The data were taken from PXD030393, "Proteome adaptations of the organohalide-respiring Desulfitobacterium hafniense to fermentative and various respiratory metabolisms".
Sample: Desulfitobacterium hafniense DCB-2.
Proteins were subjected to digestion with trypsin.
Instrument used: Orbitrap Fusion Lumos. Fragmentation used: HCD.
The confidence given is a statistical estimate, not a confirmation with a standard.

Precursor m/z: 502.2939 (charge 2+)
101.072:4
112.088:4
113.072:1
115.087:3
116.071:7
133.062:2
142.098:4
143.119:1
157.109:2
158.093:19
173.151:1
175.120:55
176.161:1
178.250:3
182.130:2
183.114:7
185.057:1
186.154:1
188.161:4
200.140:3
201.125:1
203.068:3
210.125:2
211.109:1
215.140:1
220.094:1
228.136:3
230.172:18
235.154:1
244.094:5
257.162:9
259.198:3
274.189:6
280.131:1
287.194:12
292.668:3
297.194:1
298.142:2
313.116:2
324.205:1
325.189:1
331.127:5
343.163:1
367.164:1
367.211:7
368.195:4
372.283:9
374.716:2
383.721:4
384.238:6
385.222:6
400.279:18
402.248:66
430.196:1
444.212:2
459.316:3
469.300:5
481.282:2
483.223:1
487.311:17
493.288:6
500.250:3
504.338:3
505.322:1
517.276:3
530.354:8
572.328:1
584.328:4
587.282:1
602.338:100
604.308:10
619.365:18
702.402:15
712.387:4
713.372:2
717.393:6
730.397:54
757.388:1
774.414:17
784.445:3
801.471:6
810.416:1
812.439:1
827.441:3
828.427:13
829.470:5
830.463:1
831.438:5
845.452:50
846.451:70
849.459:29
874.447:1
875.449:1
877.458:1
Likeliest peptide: [+229.1629]-GLSDQVR
Estimated confidence: 99%
Mods: a TMT 6/10/11-plex tag on the N-terminus
Molecular formula: C39[13C]4H75N12[15N]O14
Share of listed intensity explained: 64%
Bonds covered: 6 of 6
Source protein: 4Fe-4S ferredoxin iron-sulfur binding domain protein (Dhaf_1983, B8FRA8)
Position in protein: 123-129
Measured neutral mass: 1002.573 Da
Order taken from the database: none
Peak identities: 101.072 = Imm-Q, 112.088 = Imm-R-NH3, 157.109 = y1-H2O, 158.093 = y1-NH3, 175.120 = y1, 183.114 = int(LS-H2O), 185.057 = int(SD-H2O), 200.140 = int(QV-CO), 201.125 = int(LS), 203.068 = int(SD), 228.136 = int(QV), 230.172 = cleaved tag, 244.094 = int(DQ), 257.162 = y2-NH3, 259.198 = a1, 274.189 = y2, 287.194 = b1, 313.116 = int(SDQ-H2O), 331.127 = int(SDQ), 343.163 = int(DQV), 372.283 = a2, 384.238 = y3-H2O, 385.222 = y3-NH3, 400.279 = b2, 402.248 = y3, 430.196 = int(SDQV), 444.212 = int(LSDQ), 459.316 = a3, 469.300 = b3-H2O, 487.311 = b3, 493.288 = parent-H2O²⁺, 500.250 = y4-NH3, 517.276 = y4, 584.328 = b4-H2O, 587.282 = y5-NH3, 602.338 = b4, 604.308 = y5, 702.402 = a5, 712.387 = b5-H2O, 713.372 = b5-NH3, 717.393 = y6, 730.397 = b5, 801.471 = a6, 812.439 = b6-NH3, 829.470 = b6